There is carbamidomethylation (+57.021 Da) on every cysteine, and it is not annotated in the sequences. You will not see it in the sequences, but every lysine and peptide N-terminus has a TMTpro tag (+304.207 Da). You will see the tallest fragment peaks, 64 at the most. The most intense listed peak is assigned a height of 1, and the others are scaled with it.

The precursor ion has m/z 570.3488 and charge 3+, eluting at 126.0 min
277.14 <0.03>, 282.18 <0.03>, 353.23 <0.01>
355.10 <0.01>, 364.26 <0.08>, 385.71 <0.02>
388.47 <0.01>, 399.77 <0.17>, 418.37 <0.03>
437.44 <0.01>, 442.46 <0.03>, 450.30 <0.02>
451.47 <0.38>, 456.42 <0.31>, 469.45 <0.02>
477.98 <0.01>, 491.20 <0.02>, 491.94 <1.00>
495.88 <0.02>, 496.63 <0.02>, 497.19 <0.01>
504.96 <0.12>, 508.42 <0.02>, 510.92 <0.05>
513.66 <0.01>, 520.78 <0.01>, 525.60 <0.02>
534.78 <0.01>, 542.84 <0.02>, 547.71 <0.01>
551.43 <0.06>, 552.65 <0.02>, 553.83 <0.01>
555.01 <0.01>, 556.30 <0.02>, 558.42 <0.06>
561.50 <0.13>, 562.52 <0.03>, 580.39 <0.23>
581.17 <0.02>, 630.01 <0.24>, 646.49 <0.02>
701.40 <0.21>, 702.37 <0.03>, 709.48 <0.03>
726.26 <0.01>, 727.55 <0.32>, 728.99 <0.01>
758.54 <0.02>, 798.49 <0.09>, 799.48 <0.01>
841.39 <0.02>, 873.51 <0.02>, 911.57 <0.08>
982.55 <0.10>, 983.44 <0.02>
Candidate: LPWPLAFEK
Reliability: confident, 99%
Also possible: n/a
Chemical formula: C72[13C]14H131N13[15N]4O18; Calculated monoisotopic mass: 1708.0209 Da; Precursor error: +2.1 ppm; Explained intensity: 78%; Bond coverage: 5 of 8; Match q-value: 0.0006; Neutral mass: 1708.025 Da; Order not shown by the fragments: P2-W3, P4-A6
What each peak is: y3²⁺ = 364.26; y4²⁺ or b4²⁺ = 399.77; b1 = 418.37; y1 = 451.47; y5²⁺ or b5²⁺ = 456.42; b6²⁺ = 491.94; y6-H2O²⁺ = 495.88; y6²⁺ = 504.96; y2 = 580.39; b8²⁺ = 630.01; b3 = 701.40; b3 M+1 = 702.37; y3-H2O = 709.48; y3 = 727.55; y4 or b4 = 798.49; b6 = 982.55; b6 M+1 = 983.44

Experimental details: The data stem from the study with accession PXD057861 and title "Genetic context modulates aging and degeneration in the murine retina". The sample is from Mus musculus. Conditions of this sample: material: retina; mixed conditions: nine mouse strains at 4, 12 and 18 months, both sexes, plus pooled carrier channel. Protease used: trypsin. These are CID spectra acquired on Orbitrap Eclipse. Expect fragment mass errors of up to 0.5 m/z.